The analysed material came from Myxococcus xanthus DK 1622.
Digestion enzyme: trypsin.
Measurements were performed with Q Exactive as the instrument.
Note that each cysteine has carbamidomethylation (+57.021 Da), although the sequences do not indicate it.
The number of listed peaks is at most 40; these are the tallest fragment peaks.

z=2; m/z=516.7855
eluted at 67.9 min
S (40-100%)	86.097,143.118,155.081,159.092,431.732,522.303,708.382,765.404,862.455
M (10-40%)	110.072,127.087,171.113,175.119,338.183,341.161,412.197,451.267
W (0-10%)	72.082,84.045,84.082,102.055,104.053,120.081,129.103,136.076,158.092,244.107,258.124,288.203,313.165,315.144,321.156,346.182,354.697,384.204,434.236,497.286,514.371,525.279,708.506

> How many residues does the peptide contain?
9 residues.

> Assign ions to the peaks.
86.097 immonium L/I, 127.087 internal PG-CO, 136.076 immonium Y, 143.118 a2+, 155.081 internal PG, 158.092 y1-NH3+, 159.092 immonium W, 171.113 b2+, 175.119 y1+, 244.107 internal GW, 258.124 internal WA, 315.144 internal GWA, 321.156 y2-NH3+, 338.183 y2+, 341.161 internal PGW, 346.182 y5-NH3++, 354.697 y5++, 412.197 internal PGWA, 431.732 y7++, 434.236 y3-NH3+, 451.267 y3+, 522.303 y4+, 525.279 internal PGWAL, 708.382 y5+, 765.404 y6+, 862.455 y7+

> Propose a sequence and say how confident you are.
GLPGWALYR 99%

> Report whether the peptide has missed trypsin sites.
No.

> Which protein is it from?
Peptidase M1 membrane alanine aminopeptidase domain-containing protein (MXAN_3159, Q1D7L1), residues 1050 to 1058.

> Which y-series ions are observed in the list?
y1, y2, y3, y4, y5, y6 and y7.

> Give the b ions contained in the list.
b2.